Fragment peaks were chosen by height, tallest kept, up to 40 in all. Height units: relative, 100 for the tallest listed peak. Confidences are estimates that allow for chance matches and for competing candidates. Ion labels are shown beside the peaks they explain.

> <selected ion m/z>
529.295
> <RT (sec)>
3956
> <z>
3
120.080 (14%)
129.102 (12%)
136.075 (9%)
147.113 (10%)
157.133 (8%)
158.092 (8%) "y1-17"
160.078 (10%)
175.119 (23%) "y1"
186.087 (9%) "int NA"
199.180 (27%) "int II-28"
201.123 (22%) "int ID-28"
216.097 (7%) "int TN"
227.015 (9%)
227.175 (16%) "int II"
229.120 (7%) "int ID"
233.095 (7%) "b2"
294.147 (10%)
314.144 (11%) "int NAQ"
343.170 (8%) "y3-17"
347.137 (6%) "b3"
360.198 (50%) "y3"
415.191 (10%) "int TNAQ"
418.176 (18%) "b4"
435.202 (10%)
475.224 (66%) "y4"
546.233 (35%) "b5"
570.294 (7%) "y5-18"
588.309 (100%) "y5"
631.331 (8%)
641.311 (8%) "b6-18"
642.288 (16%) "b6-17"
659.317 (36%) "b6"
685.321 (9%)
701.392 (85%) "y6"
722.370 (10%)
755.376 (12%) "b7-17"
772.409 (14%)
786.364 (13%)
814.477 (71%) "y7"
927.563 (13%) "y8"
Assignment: MTNAQIILLIDNAR
Probability correct: 0.99
Next best: none in contention
Modifications: none
Calculated mass: 1584.8658 Da
Intensity explained: 82%
Backbone bonds with an ion: 11 of 13
From protein: Keratin, type I cytoskeletal 23 (KRT23, Q9C075)
Protein's organism: Homo sapiens
Neutral mass: 1584.863 Da
Residues whose order the peaks leave open: M1-T2, N12-A13

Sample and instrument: Taxonomy: Homo sapiens. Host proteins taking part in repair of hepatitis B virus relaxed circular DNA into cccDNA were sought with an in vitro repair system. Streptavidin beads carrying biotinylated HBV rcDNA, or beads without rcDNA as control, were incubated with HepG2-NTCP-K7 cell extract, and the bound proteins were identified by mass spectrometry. The sample: strain: HepG2-NTCP-K7; material: cell extract; time: 5 min; extract: streptavidin bead pull-down, urea elution. Digestion of the proteins employed trypsin. Run on Orbitrap Exploris 480, fragmented with HCD.